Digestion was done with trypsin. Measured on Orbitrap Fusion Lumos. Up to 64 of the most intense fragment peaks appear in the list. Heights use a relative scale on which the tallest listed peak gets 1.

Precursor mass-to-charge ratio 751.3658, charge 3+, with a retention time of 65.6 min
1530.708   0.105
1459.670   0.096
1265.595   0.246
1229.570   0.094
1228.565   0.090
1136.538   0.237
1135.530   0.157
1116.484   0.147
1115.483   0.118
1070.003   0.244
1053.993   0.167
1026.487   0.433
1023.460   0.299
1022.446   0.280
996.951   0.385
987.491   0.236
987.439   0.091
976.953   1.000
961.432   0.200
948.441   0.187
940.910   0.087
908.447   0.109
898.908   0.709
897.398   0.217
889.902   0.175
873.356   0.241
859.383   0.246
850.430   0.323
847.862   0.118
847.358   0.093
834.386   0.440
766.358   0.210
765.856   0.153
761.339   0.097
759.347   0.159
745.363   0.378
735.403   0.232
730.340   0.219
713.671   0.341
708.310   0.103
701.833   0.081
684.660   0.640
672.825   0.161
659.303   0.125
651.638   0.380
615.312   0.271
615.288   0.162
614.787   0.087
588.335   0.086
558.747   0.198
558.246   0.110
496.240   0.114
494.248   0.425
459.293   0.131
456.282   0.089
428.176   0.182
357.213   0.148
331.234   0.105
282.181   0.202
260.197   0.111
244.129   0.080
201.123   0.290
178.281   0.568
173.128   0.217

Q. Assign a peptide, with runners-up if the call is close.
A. LSVGVEHADDLEHDFEQALK [almost certain]

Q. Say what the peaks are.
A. a2 = 173.128, b2 = 201.123, internal-SVG = 244.129, y2 = 260.197, b3-H2O = 282.181, y3 = 331.234, b4 = 357.213, b5 = 456.282, y4 = 459.293, y8 2+ = 494.248, y5 = 588.335, y10 2+ = 615.312, y17 3+ = 651.638, y11 2+ = 672.825, y18 3+ = 684.660, b13 2+ = 701.833, y19 3+ = 713.671, y12 2+ = 730.340, y6 = 735.403, parent-H2O 3+ = 745.363, b14 2+ = 759.347, y13 2+ = 765.856, y13 2+ isotope = 766.358, y14 2+ = 834.386, y7 = 850.430, y15-H2O 2+ = 889.902, b16 2+ = 897.398, y15 2+ = 898.908, b9 = 908.447, y16 2+ = 948.441, b17 2+ = 961.432, y17 2+ = 976.953, y8 = 987.491, b18 2+ = 996.951, y18 2+ = 1026.487, y19 2+ = 1070.003, b12 = 1265.595, y12 = 1459.670, y13 = 1530.708